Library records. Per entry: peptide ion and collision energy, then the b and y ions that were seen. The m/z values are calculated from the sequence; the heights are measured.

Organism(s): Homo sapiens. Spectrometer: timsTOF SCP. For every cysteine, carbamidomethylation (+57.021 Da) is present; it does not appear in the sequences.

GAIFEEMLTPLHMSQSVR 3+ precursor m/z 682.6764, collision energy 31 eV
m/z 1399.719 | intensity 0.48 | annotation y12
m/z 902.940 | intensity 0.54 | annotation y15 2+
m/z 829.405 | intensity 0.67 | annotation y14 2+
m/z 779.376 | intensity 0.52 | annotation b14 2+
m/z 778.344 | intensity 0.43 | annotation b7
m/z 764.884 | intensity 0.78 | annotation y13 2+
m/z 707.350 | intensity 0.30 | annotation y6
m/z 700.363 | intensity 0.91 | annotation y12 2+
m/z 634.843 | intensity 0.81 | annotation y11 2+
m/z 578.301 | intensity 0.54 | annotation y10 2+
m/z 527.777 | intensity 0.63 | annotation y9 2+
m/z 518.261 | intensity 0.41 | annotation b5
m/z 242.150 | intensity 1.00 | annotation b3
m/z 129.066 | intensity 0.07 | annotation b2

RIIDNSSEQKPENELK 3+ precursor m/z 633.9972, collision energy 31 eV
m/z 915.453 | intensity 0.22 | annotation b8
m/z 820.897 | intensity 1.00 | annotation b14 2+
m/z 815.900 | intensity 0.61 | annotation y14 2+
m/z 729.378 | intensity 0.66 | annotation y6
m/z 699.378 | intensity 0.38 | annotation b6
m/z 632.325 | intensity 0.83 | annotation y5
m/z 498.303 | intensity 0.44 | annotation b4

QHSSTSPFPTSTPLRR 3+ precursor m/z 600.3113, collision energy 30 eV
m/z 927.537 | intensity 0.37 | annotation y8
m/z 767.405 | intensity 1.00 | annotation y14 2+
m/z 729.437 | intensity 0.48 | annotation y6
m/z 723.889 | intensity 0.59 | annotation y13 2+
m/z 680.373 | intensity 0.38 | annotation y12 2+
m/z 629.849 | intensity 0.63 | annotation y11 2+
m/z 628.269 | intensity 0.51 | annotation b6
m/z 586.333 | intensity 0.81 | annotation y10 2+
m/z 541.357 | intensity 0.54 | annotation y4
m/z 365.222 | intensity 0.51 | annotation y6 2+
m/z 353.157 | intensity 0.46 | annotation b3
m/z 266.125 | intensity 0.47 | annotation b2

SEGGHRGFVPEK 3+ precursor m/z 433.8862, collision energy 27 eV
m/z 927.443 | intensity 0.48 | annotation b9
m/z 828.375 | intensity 0.28 | annotation b8
m/z 681.306 | intensity 0.53 | annotation b7
m/z 676.366 | intensity 0.18 | annotation y6
m/z 606.810 | intensity 0.46 | annotation y11 2+
m/z 577.273 | intensity 0.05 | annotation b11 2+
m/z 542.288 | intensity 0.66 | annotation y10 2+
m/z 513.778 | intensity 0.60 | annotation y9 2+
m/z 472.277 | intensity 0.50 | annotation y4
m/z 464.225 | intensity 0.84 | annotation b9 2+
m/z 414.691 | intensity 0.78 | annotation b8 2+
m/z 373.208 | intensity 1.00 | annotation y3
m/z 341.157 | intensity 0.13 | annotation b7 2+
m/z 276.155 | intensity 0.69 | annotation y2
m/z 217.082 | intensity 0.61 | annotation b2

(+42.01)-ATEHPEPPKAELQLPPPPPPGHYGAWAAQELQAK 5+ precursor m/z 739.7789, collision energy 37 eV
m/z 959.484 | intensity 1.00 | annotation y18 2+
m/z 792.407 | intensity 0.65 | annotation b14 2+
m/z 787.431 | intensity 0.95 | annotation y7
m/z 735.865 | intensity 0.43 | annotation b13 2+
m/z 707.299 | intensity 0.20 | annotation b6
m/z 668.338 | intensity 1.00 | annotation y12 2+
m/z 588.335 | intensity 0.75 | annotation y5
m/z 481.204 | intensity 0.79 | annotation b4
m/z 344.145 | intensity 0.65 | annotation b3

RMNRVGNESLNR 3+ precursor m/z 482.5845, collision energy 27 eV
m/z 789.385 | intensity 1.00 | annotation y7
m/z 732.363 | intensity 0.24 | annotation y6
m/z 645.323 | intensity 0.44 | annotation y11 2+
m/z 636.317 | intensity 0.70 | annotation b11 2+
m/z 618.321 | intensity 0.52 | annotation y5
m/z 579.802 | intensity 0.82 | annotation y10 2+
m/z 579.296 | intensity 0.75 | annotation b10 2+
m/z 522.781 | intensity 0.32 | annotation y9 2+
m/z 522.754 | intensity 0.86 | annotation b9 2+
m/z 489.278 | intensity 0.35 | annotation y4
m/z 479.238 | intensity 0.60 | annotation b8 2+
m/z 402.246 | intensity 0.46 | annotation y3
m/z 402.192 | intensity 0.23 | annotation b3
m/z 329.184 | intensity 0.58 | annotation b5 2+
m/z 279.650 | intensity 0.62 | annotation b4 2+

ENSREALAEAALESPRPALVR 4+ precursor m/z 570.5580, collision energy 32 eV
m/z 1000.469 | intensity 0.12 | annotation b9
m/z 871.427 | intensity 0.39 | annotation b8
m/z 800.390 | intensity 0.37 | annotation b7
m/z 740.418 | intensity 0.23 | annotation y14 2+
m/z 704.899 | intensity 0.47 | annotation y13 2+
m/z 687.306 | intensity 0.53 | annotation b6
m/z 640.378 | intensity 1.00 | annotation y12 2+
m/z 616.269 | intensity 0.19 | annotation b5
m/z 604.859 | intensity 0.31 | annotation y11 2+
m/z 569.341 | intensity 0.71 | annotation y10 2+
m/z 555.361 | intensity 0.29 | annotation y5
m/z 536.257 | intensity 0.29 | annotation b10 2+
m/z 512.799 | intensity 0.36 | annotation y9 2+
m/z 500.738 | intensity 0.44 | annotation b9 2+
m/z 487.226 | intensity 0.28 | annotation b4
m/z 448.277 | intensity 0.38 | annotation y8 2+
m/z 436.217 | intensity 0.38 | annotation b8 2+
m/z 400.698 | intensity 0.39 | annotation b7 2+
m/z 344.156 | intensity 0.45 | annotation b6 2+
m/z 274.187 | intensity 0.27 | annotation y2

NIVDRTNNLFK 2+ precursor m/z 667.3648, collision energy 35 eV
m/z 1187.617 | intensity 0.47 | annotation b10
m/z 1106.595 | intensity 0.77 | annotation y9
m/z 1040.548 | intensity 0.43 | annotation b9
m/z 1007.527 | intensity 0.47 | annotation y8
m/z 927.464 | intensity 0.57 | annotation b8
m/z 813.421 | intensity 0.46 | annotation b7
m/z 736.399 | intensity 0.36 | annotation y6
m/z 699.378 | intensity 0.68 | annotation b6
m/z 598.331 | intensity 0.98 | annotation b5
m/z 521.308 | intensity 0.64 | annotation y4
m/z 442.230 | intensity 0.36 | annotation b4
m/z 407.265 | intensity 0.70 | annotation y3
m/z 294.181 | intensity 1.00 | annotation y2
m/z 228.134 | intensity 0.56 | annotation b2

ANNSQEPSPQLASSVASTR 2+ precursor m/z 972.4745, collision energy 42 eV
m/z 1300.686 | intensity 0.56 | annotation y13
m/z 1019.548 | intensity 0.46 | annotation y10
m/z 891.489 | intensity 0.08 | annotation y9
m/z 828.348 | intensity 0.54 | annotation b8
m/z 778.405 | intensity 1.00 | annotation y8
m/z 741.316 | intensity 0.79 | annotation b7
m/z 707.368 | intensity 0.76 | annotation y7
m/z 644.263 | intensity 0.87 | annotation b6
m/z 620.336 | intensity 0.60 | annotation y6
m/z 533.304 | intensity 0.68 | annotation y5
m/z 515.221 | intensity 0.51 | annotation b5
m/z 434.236 | intensity 0.84 | annotation y4
m/z 387.162 | intensity 0.58 | annotation b4
m/z 363.199 | intensity 0.69 | annotation y3
m/z 276.167 | intensity 0.42 | annotation y2

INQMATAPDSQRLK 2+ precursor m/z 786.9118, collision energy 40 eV
m/z 1086.590 | intensity 0.20 | annotation y10
m/z 1015.553 | intensity 0.73 | annotation y9
m/z 914.505 | intensity 0.38 | annotation y8
m/z 843.468 | intensity 0.27 | annotation y7
m/z 558.270 | intensity 0.58 | annotation b5
m/z 356.193 | intensity 1.00 | annotation b3

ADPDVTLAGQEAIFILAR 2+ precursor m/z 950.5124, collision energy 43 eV
m/z 1402.805 | intensity 0.09 | annotation y13
m/z 1281.632 | intensity 0.10 | annotation b13
m/z 1188.674 | intensity 0.20 | annotation y11
m/z 1117.636 | intensity 0.31 | annotation y10
m/z 1097.511 | intensity 0.11 | annotation b11
m/z 1060.615 | intensity 0.38 | annotation y9
m/z 968.468 | intensity 0.48 | annotation b10
m/z 932.556 | intensity 0.32 | annotation y8
m/z 840.410 | intensity 0.38 | annotation b9
m/z 803.514 | intensity 0.26 | annotation y7
m/z 783.388 | intensity 0.66 | annotation b8
m/z 732.477 | intensity 0.46 | annotation y6
m/z 712.351 | intensity 0.51 | annotation b7
m/z 619.393 | intensity 0.44 | annotation y5
m/z 599.267 | intensity 0.71 | annotation b6
m/z 498.219 | intensity 1.00 | annotation b5
m/z 472.324 | intensity 0.50 | annotation y4
m/z 399.151 | intensity 0.28 | annotation b4
m/z 359.240 | intensity 0.42 | annotation y3
m/z 284.124 | intensity 0.58 | annotation b3
m/z 246.156 | intensity 0.53 | annotation y2

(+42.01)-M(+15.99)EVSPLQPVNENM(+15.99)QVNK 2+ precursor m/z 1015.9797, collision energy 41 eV
m/z 1526.763 | intensity 0.39 | annotation y13
m/z 1316.626 | intensity 0.66 | annotation y11
m/z 1188.568 | intensity 0.81 | annotation y10
m/z 1039.513 | intensity 0.46 | annotation b9
m/z 992.447 | intensity 0.68 | annotation y8
m/z 843.392 | intensity 0.82 | annotation b7
m/z 749.361 | intensity 0.60 | annotation y6
m/z 715.333 | intensity 1.00 | annotation b6
m/z 635.318 | intensity 0.47 | annotation y5
m/z 505.196 | intensity 0.92 | annotation b4
m/z 488.283 | intensity 0.75 | annotation y4
m/z 418.164 | intensity 0.97 | annotation b3
m/z 360.224 | intensity 0.88 | annotation y3
m/z 319.096 | intensity 0.82 | annotation b2
m/z 261.156 | intensity 0.60 | annotation y2

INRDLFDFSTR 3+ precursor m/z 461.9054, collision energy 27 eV
m/z 885.446 | intensity 0.33 | annotation y7
m/z 874.442 | intensity 0.21 | annotation b7
m/z 772.362 | intensity 0.38 | annotation y6
m/z 759.415 | intensity 0.25 | annotation b6
m/z 635.812 | intensity 0.32 | annotation y10 2+
m/z 625.294 | intensity 0.92 | annotation y5
m/z 612.346 | intensity 0.41 | annotation b5
m/z 578.791 | intensity 0.41 | annotation y9 2+
m/z 511.259 | intensity 0.19 | annotation b8 2+
m/z 510.267 | intensity 1.00 | annotation y4
m/z 499.262 | intensity 0.51 | annotation b4
m/z 384.235 | intensity 0.22 | annotation b3
m/z 363.199 | intensity 0.35 | annotation y3
m/z 276.167 | intensity 0.36 | annotation y2

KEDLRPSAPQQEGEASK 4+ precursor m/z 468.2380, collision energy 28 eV
m/z 973.458 | intensity 0.11 | annotation y9
m/z 897.479 | intensity 0.45 | annotation b8
m/z 748.347 | intensity 0.45 | annotation y7
m/z 739.410 | intensity 0.40 | annotation b6
m/z 642.357 | intensity 0.23 | annotation b5
m/z 620.289 | intensity 0.23 | annotation y6
m/z 561.799 | intensity 0.45 | annotation b10 2+
m/z 497.769 | intensity 0.28 | annotation b9 2+
m/z 491.246 | intensity 0.91 | annotation y5
m/z 486.256 | intensity 0.31 | annotation b4
m/z 449.243 | intensity 1.00 | annotation b8 2+
m/z 434.225 | intensity 0.11 | annotation y4
m/z 413.725 | intensity 0.31 | annotation b7 2+
m/z 373.172 | intensity 0.09 | annotation b3
m/z 370.208 | intensity 0.31 | annotation b6 2+
m/z 305.182 | intensity 0.40 | annotation y3